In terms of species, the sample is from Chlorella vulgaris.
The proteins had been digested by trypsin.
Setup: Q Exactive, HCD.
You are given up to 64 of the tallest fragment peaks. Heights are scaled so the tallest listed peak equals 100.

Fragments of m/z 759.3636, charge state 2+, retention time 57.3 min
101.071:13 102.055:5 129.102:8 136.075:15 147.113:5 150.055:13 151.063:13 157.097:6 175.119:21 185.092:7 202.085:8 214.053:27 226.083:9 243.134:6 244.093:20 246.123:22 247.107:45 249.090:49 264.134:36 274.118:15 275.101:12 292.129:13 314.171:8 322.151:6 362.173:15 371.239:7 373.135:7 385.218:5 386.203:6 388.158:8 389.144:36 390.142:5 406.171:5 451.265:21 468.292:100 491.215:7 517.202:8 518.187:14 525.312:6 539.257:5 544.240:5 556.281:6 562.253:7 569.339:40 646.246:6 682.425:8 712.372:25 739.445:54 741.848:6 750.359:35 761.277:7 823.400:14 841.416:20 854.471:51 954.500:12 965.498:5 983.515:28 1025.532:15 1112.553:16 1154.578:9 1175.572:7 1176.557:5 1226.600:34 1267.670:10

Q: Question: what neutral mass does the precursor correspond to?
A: That works out to 1516.713 Da: (m/z − 1.00728) × 2.

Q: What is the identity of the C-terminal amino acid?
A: R (arginine).

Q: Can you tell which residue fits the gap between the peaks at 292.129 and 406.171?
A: That is a gap of 114.042, so it matches asparagine (N) (residue mass 114.043).

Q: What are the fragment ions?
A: y(1) +R (175.119), y(3) +PV (371.239), y(4) +P (468.292), y(5) +T (569.339), y(6) +I (682.425), y(7) +G (739.445), y(8) +N[Deamidated] (854.471), y(9) +E (983.515), y(10) +E (1112.553), y(11) +N (1226.600), b(2) +QY (292.129), b(3) +N (406.171), y(4)-NH3 (451.265), y(9)-H2O (965.498), b(2)-H2O (274.118), b(2)-NH3 (275.101), b(3)-H2O (388.158), b(3)-NH3 (389.144), b(4)-H2O (517.202), b(4)-NH3 (518.187), b(5)-H2O (646.246), b(6)-H2O (761.277), a(1) (101.071), a(2) (264.134), prec-H2O++ (750.359), int NE-H2O (226.083), int NE (244.093), int NEE (373.135), imm(E) (102.055), imm(Y) (136.075)

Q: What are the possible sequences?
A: QYNEEN[Deamidated]GITPPVR [very high]

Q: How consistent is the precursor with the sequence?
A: m/z calculated: 759.3652. Resulting error: -2.1 ppm.

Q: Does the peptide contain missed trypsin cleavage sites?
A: Missed cleavages: none.

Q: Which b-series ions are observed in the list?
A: b2 and b3.